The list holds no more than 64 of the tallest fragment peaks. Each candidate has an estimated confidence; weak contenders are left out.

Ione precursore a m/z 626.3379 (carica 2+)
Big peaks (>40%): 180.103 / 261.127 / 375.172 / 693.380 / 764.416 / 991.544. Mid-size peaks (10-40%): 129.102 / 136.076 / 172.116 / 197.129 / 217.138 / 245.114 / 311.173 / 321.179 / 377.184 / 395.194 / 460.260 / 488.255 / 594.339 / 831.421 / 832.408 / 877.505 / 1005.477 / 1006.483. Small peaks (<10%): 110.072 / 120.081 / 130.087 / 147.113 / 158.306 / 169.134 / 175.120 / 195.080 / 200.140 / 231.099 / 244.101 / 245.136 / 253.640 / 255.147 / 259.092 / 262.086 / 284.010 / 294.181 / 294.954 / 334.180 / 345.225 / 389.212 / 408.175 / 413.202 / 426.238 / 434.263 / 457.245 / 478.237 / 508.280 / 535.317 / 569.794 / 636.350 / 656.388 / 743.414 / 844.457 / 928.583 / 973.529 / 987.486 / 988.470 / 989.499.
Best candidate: LM[Oxidation]NIAGTTLSSK
Assignment confidence: firm
Elemental formula: C52H94N14O19S
Intensity explained: 51%
Protein: T-complex protein 1 subunit beta (CCT2, P78371)
Location: 159-170
Organism: Homo sapiens
Precursor neutral mass: 1250.661 Da
Residues the ladder does not order: G6-T8
Peak identities: {"147.113": "y1+", "321.179": "y3+", "434.263": "y4+", "693.380": "y7+", "764.416": "y8+", "877.505": "y9+", "991.544": "y10+", "569.794": "y11++", "261.127": "b2+", "375.172": "b3+", "488.255": "b4+", "129.102": "y1-H2O+", "130.087": "y1-NH3+", "973.529": "y10-H2O+", "197.129": "b2-CH4SO+", "311.173": "b3-CH4SO+", "460.260": "a4+", "594.339": "precursor-CH4SO++", "262.086": "int. M[Oxidation]N"}

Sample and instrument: The sample material stems from Homo sapiens. The fragments were produced by HCD.